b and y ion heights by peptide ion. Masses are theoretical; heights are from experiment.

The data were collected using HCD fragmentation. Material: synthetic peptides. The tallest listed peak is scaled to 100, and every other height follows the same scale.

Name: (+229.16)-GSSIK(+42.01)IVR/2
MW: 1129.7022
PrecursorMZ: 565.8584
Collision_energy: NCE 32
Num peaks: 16
175.119 100 y1
274.187 8 y2
287.192 10 b1
372.726 56 b5²⁺
374.224 7 b2
387.271 4 y3
429.268 10 b6²⁺
461.256 13 b3
478.803 2 b7²⁺
574.340 26 b4
670.461 2 y5
744.445 54 b5
757.493 6 y6
844.525 5 y7
857.529 38 b6
956.598 17 b7

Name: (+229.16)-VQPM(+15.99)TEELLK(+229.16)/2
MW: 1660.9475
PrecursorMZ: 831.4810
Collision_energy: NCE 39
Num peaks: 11
329.239 100 b1
376.276 64 y1
457.297 99 b2
489.360 30 y2
554.350 3 b3
602.444 21 y3
731.486 14 y4
860.529 17 y5
961.577 7 y6
1060.518 2 b7
1205.665 1 y8

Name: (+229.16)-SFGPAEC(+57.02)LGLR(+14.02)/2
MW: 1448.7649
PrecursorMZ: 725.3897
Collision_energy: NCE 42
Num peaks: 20
189.135 100 y1
302.219 4 y2
317.202 69 b1
359.240 8 y3
464.271 28 b2
472.324 9 y4
521.292 52 b3
618.345 4 b4
632.355 20 y5
689.382 29 b5
761.397 5 y6
818.425 37 b6
832.435 4 y7
929.487 11 y8
978.455 19 b7
986.509 16 y9
1091.539 5 b8
1133.577 11 y10
1148.561 10 b9
1261.645 2 b10

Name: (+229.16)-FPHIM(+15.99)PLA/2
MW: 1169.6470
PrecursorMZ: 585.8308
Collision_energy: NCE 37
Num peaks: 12
203.139 12 y2
300.192 50 y3
362.721 52 b4²⁺
377.239 52 b1
436.239 99 b5²⁺
447.227 6 y4
474.291 18 b2
484.765 4 b6²⁺
541.307 4 b7²⁺
611.350 100 b3
724.434 30 b4
871.470 11 b5

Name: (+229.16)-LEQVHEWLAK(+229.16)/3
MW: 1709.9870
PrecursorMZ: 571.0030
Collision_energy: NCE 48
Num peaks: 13
343.254 18 b1
376.276 25 y1
418.745 10 b5²⁺
447.313 42 y2
472.297 51 b2
483.266 6 b6²⁺
560.397 20 y3
600.355 100 b3
699.424 49 b4
746.476 9 y4
836.483 3 b5
875.519 4 y5
965.525 2 b6

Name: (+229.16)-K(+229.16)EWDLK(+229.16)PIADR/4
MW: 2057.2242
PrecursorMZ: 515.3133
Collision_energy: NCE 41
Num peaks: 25
175.119 100 y1
290.146 2 y2
294.218 4 b1²⁺
358.739 14 b2²⁺
361.183 5 y3
451.779 4 b3²⁺
474.267 3 y4
496.645 21 b6³⁺
509.292 53 b4²⁺
521.335 23 y7²⁺
528.995 4 b7³⁺
565.834 7 b5²⁺
566.690 5 b8³⁺
571.320 29 y5
578.848 3 y8²⁺
587.428 1 b1
590.369 2 b9³⁺
628.711 23 b10³⁺
671.888 6 y9²⁺
736.409 3 y10²⁺
744.463 3 b6²⁺
792.990 2 b7²⁺
928.578 2 y6
1017.577 7 b4
1130.661 2 b5

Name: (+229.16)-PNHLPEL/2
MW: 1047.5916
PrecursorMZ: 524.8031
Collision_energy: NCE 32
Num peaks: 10
261.145 6 y2
346.208 22 b4²⁺
358.197 100 y3
394.734 5 b5²⁺
441.266 12 b2
459.256 18 b6²⁺
471.281 6 y4
578.325 86 b3
608.340 2 y5
691.409 94 b4

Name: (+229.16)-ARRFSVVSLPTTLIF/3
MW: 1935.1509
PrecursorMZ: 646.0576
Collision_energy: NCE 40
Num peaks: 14
166.086 25 y1
279.170 18 y2
301.207 2 b1
457.308 1 b2
473.793 2 b6²⁺
523.327 10 b7²⁺
566.843 45 b8²⁺
613.410 2 b3
623.385 100 b9²⁺
671.911 11 b10²⁺
722.435 32 b11²⁺
772.959 56 b12²⁺
829.501 12 b13²⁺
1245.763 2 b9

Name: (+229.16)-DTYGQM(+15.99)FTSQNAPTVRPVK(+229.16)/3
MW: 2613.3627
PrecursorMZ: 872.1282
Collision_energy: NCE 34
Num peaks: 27
345.197 100 b1
364.753 4 y4²⁺
376.276 61 y1
414.287 8 y5²⁺
446.245 51 b2
475.344 7 y2
513.337 28 y7²⁺
548.856 14 y8²⁺
572.397 92 y3
605.877 14 y9²⁺
609.308 43 b3
666.330 42 b4
669.906 17 y10²⁺
713.422 44 y11²⁺
728.498 8 y4
763.946 11 y12²⁺
794.388 67 b5
837.480 21 y13²⁺
941.424 8 b6
1025.667 47 y7
1088.492 6 b7
1096.704 12 y8
1210.747 19 y9
1338.806 7 y10
1425.838 11 y11
1526.885 6 y12
1673.954 6 y13